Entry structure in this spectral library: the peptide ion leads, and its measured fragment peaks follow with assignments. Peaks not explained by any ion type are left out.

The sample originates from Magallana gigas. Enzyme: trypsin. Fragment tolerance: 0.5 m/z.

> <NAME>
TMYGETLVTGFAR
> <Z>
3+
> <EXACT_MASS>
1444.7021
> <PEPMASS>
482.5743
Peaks
m/z: 233.1 Int.: 99 "b2"
m/z: 276.2 Int.: 149 "y5^2"
m/z: 325.9 Int.: 97 "y6^2"
m/z: 389.8 Int.: 75 "b7-H2O^2"
m/z: 393.3 Int.: 85 "y3"
m/z: 399.0 Int.: 84 "b7^2"
m/z: 448.1 Int.: 999 "b8^2"
m/z: 450.3 Int.: 318 "y4"
m/z: 498.9 Int.: 347 "b9^2"
m/z: 551.3 Int.: 333 "y5"
m/z: 552.4 Int.: 96 "y5+i"
m/z: 607.5 Int.: 140 "y11^2"
m/z: 650.4 Int.: 120 "y6"
m/z: 683.4 Int.: 70 "b6"
m/z: 796.4 Int.: 156 "b7"
m/z: 895.5 Int.: 93 "b8"
Probability correct: 99%

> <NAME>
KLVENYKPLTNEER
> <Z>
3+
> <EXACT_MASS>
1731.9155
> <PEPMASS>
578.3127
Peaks
m/z: 304.3 Int.: 137 "y2"
m/z: 429.9 Int.: 428 "y7^2"
m/z: 543.6 Int.: 857 "b9^2"
m/z: 547.4 Int.: 91 "y4"
m/z: 632.6 Int.: 195 "y10^2"
m/z: 648.3 Int.: 249 "y5"
m/z: 649.3 Int.: 84 "y5+i"
m/z: 715.6 Int.: 165 "b12^2"
m/z: 746.6 Int.: 740 "y12^2"
m/z: 803.2 Int.: 999 "y13^2"
m/z: 858.5 Int.: 481 "y7"
m/z: 859.5 Int.: 296 "y7+i"
m/z: 875.5 Int.: 158 "b7"
Probability correct: 99%

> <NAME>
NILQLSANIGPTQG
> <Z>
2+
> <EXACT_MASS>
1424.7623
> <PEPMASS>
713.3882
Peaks
m/z: 384.3 Int.: 49 "y4-H2O"
m/z: 459.3 Int.: 356 "y5"
m/z: 555.3 Int.: 66 "y6-NH3"
m/z: 565.3 Int.: 139 "b5-NH3"
m/z: 572.3 Int.: 79 "y6"
m/z: 582.4 Int.: 519 "b5"
m/z: 669.6 Int.: 414 "b6"
m/z: 670.4 Int.: 73 "b6+i"
m/z: 686.4 Int.: 341 "y7"
m/z: 687.3 Int.: 73 "y7+i"
m/z: 704.2 Int.: 318 "p-H2O^2"
m/z: 722.5 Int.: 61 "b7-H2O"
m/z: 740.5 Int.: 168 "b7"
m/z: 757.4 Int.: 194 "y8"
m/z: 844.4 Int.: 999 "y9"
m/z: 854.5 Int.: 66 "b8"
m/z: 950.5 Int.: 97 "b9-NH3"
m/z: 957.5 Int.: 234 "y10"
m/z: 967.6 Int.: 690 "b9"
m/z: 1024.6 Int.: 123 "b10"
m/z: 1085.6 Int.: 115 "y11"
Probability correct: 99%